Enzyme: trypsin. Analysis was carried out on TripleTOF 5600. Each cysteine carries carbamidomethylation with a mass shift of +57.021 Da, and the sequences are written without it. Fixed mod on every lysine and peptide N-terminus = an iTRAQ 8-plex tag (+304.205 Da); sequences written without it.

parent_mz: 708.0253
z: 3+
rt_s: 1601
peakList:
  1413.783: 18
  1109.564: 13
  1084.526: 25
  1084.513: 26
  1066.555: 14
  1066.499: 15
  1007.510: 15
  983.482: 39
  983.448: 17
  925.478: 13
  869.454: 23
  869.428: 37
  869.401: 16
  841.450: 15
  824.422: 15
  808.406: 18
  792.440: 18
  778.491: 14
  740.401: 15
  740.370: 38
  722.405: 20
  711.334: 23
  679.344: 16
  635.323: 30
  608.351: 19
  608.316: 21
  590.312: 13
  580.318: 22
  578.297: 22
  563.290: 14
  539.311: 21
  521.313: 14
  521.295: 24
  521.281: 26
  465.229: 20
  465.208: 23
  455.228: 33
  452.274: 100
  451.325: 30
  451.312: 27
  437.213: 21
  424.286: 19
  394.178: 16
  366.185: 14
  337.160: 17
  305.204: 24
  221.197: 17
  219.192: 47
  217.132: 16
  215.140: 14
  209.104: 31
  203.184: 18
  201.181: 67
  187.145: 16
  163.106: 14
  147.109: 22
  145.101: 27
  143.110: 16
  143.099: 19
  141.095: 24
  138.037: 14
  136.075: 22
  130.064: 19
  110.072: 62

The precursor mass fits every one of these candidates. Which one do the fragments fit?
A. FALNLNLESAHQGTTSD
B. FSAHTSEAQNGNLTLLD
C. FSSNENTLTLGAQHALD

Choice C, FSSNENTLTLGAQHALD. In terms of matched b and y ions, the counts are 1 for A, 2 for B and 10 for C.

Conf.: very high
What each peak is:
  110.072 Imm-H
  337.160 internal AQH
  424.286 a1
  437.213 y4-H2O
  452.274 b1
  455.228 y4
  521.295 b2-H2O
  539.311 b2
  711.334 y7
  740.370 y14-NH3^2
  740.401 b4
  824.422 y8
  869.428 b5
  925.478 y9
  983.482 b6
  1066.499 b7-H2O
  1084.526 b7